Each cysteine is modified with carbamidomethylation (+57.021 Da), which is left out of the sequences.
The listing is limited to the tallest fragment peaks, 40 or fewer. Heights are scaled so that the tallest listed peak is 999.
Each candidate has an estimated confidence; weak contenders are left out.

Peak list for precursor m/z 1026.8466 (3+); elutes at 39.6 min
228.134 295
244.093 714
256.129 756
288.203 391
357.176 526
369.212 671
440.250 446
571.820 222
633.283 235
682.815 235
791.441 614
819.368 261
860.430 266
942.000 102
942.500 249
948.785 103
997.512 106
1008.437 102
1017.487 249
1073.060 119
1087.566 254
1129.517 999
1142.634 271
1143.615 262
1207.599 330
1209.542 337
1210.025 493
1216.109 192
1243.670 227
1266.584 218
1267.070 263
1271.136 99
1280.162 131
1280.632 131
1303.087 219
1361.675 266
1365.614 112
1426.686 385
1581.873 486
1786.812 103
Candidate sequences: {"DQLYQQQYQWDPQLTPARPQGLFEK picked at isotope +1": "uncertain, 45%", "DQLYQQQ[Deamidated]YQWDPQLTPARPQGLFEK": "outside chance, 20%", "DQLYQQ[Deamidated]QYQWDPQLTPARPQGLFEK": "outside chance, 20%", "another sequence or form": "outside chance, 15%"}
Observed mass: 3077.518 Da (M+1 peak)
Explained peaks (best match):
y10	1142.634
y10^2	571.820
y11	1243.670
y14	1581.873
y14^2	791.441
y16^2	942.000
y18^2	1087.566
b2	244.093
b3	357.176
y17-NH3^2	997.512
y21-NH3^2	1271.136
PQLT internal	440.250
y16^2 iso1	942.500

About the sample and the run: Source species: Homo sapiens. Experimental condition: run type: fraction series; strain: MHCC97H; material: cells; health: hepatocellular carcinoma; method: Q Exactive, data-dependent LC-MS/MS; fraction: fraction 10. Fragmentation | HCD.